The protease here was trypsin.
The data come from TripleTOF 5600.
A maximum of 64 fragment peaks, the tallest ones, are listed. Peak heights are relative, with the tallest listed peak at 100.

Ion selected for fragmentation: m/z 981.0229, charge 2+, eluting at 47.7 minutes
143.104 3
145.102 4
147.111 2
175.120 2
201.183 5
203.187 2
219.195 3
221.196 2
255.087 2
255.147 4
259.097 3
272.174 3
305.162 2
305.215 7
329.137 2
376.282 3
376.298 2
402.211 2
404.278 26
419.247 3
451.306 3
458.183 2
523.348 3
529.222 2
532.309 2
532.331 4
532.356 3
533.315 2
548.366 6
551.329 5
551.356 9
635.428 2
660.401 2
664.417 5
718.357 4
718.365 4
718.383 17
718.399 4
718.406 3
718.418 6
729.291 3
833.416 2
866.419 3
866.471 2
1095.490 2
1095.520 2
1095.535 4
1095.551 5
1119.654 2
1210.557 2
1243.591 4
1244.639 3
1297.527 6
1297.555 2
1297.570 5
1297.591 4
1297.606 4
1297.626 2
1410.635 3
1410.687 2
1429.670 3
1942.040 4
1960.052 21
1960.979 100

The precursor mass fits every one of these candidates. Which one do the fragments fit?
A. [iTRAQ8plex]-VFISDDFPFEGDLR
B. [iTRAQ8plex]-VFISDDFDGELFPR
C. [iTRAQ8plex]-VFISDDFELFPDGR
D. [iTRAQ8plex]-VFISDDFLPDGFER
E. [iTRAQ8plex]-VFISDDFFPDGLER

B. Ion matches (b and y): 8 for A, 14 for B, 8 for C, 8 for D and 8 for E.

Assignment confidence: 99%
Matched peaks:
404.278: b1
718.383: y6
551.356: b2
305.215: intact tag
1297.570: y11
1243.591: b8
255.147: y2-NH3
532.331: y4
272.174: y2
376.282: a1
419.247: y3
1410.635: y12
523.348: a2
1429.670: b10
1210.557: y10
1095.520: y9
833.416: y7
402.211: y3-NH3
175.120: y1